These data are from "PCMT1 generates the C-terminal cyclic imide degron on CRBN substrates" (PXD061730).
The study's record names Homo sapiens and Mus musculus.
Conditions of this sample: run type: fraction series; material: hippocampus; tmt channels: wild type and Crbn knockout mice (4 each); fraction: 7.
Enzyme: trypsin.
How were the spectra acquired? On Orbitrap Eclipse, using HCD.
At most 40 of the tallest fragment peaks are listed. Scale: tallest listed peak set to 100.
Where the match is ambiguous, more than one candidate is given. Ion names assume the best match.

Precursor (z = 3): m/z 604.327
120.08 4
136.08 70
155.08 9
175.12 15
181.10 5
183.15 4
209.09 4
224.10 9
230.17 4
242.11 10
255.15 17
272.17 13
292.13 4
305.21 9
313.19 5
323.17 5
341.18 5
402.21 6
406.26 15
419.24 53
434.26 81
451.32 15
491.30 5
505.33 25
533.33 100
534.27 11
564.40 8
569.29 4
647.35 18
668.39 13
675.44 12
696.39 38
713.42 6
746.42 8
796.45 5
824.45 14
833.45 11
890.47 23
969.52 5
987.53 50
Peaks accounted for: 533.33 b2 | 434.26 b1 | 136.08 imm(Y) | 419.24 y3 | 987.53 y9 | 696.39 b3 | 505.33 a2 | 890.47 y8 | 647.35 y5 | 255.15 y2-NH3 | 406.26 a1 | 175.12 y1 | 824.45 b4 | 668.39 a3 | 272.17 y2 | 833.45 y7 | 534.27 y4 | 242.11 internal PGS | 305.21 cleaved tag | 155.08 internal PG | 224.10 internal PGS-H2O | 746.42 y6 | 402.21 y3-NH3 | 969.52 y9-H2O | 341.18 internal PGSV | 796.45 a4 | 292.13 internal YQ | 120.08 imm(F) | 569.29 internal PGSVLD
Plausible peptides: {"[TMTpro]-EVYQPGSVLDFPR": 0.99}
Modified residues: a TMTpro tag on the N-terminus | Chemical formula: C77[13C]7H128N18[15N]2O24 | Explained intensity: 90% | Measured neutral mass: 1809.959 Da | Residues the ladder does not order: none